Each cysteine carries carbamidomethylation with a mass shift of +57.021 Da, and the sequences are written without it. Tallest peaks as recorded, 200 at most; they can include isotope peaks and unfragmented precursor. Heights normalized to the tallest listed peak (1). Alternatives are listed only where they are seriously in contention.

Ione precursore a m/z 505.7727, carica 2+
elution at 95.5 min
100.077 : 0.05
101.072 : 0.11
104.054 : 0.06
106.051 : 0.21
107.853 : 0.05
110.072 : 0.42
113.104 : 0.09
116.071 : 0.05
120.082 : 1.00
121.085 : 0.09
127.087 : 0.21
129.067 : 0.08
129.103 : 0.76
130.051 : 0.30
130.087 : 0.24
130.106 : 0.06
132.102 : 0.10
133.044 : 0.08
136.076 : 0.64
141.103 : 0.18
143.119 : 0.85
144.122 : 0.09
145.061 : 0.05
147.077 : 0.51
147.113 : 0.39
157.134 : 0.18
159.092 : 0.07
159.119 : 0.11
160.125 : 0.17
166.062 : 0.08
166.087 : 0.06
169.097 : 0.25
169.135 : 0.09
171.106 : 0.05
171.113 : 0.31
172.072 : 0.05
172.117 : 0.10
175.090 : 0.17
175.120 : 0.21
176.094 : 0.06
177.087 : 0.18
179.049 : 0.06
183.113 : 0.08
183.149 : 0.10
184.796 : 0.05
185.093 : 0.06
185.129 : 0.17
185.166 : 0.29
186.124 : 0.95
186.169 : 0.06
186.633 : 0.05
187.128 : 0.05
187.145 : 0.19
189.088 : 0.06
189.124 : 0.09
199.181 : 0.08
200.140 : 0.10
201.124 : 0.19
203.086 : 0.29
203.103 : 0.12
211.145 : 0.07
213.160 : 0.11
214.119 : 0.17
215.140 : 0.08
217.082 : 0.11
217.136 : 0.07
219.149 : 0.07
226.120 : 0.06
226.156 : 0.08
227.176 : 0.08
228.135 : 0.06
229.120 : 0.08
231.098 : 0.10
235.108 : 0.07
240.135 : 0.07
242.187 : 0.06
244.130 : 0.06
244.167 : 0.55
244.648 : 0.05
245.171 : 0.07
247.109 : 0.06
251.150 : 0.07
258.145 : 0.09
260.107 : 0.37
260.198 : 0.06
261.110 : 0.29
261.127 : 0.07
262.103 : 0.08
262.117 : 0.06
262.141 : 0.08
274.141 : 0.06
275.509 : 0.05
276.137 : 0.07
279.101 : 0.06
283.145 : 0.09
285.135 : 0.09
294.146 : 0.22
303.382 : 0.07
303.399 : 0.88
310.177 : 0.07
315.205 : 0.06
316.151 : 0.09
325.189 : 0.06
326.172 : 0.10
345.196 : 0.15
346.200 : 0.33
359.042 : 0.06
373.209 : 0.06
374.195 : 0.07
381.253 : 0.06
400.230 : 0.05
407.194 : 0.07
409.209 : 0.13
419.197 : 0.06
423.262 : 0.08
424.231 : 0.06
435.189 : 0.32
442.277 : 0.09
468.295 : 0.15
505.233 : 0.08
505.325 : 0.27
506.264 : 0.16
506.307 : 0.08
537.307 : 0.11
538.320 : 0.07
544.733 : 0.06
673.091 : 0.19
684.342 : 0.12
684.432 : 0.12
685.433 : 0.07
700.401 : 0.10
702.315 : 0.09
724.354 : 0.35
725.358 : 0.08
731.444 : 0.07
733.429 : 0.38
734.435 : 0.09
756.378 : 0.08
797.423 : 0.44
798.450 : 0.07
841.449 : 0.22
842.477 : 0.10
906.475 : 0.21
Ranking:
#1 NVLM(ox)NYLK, probability 0.99
Mods: oxidation on M4
Precursor mass error: +4.1 ppm
Intensity explained: 21%
Cleavages seen: 6 of 7
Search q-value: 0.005
From protein: Mitochondrial-processing peptidase subunit alpha (Mppa, Q7K3W2)
Stretches of unproven order: N1-V2
Peak labels: 147.113 y1; 260.198 y2; 423.262 y3; 537.307 y4; 684.342 y5; 797.423 y6; 214.119 b2; 129.103 y1-H2O; 130.087 y1-NH3; 242.187 y2-H2O; 733.429 y6-CH4SO; 310.177 b3-NH3; 186.124 a2; 104.054 imm. M; 136.076 imm. Y; 130.106 y1-H2O M+1; 187.128 a2 M+1; 734.435 y6-CH4SO M+1

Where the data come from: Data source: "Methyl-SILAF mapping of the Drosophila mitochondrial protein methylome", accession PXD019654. The origin of the sample is Drosophila melanogaster. The proteins underwent trypsin digestion. Fragmented using HCD.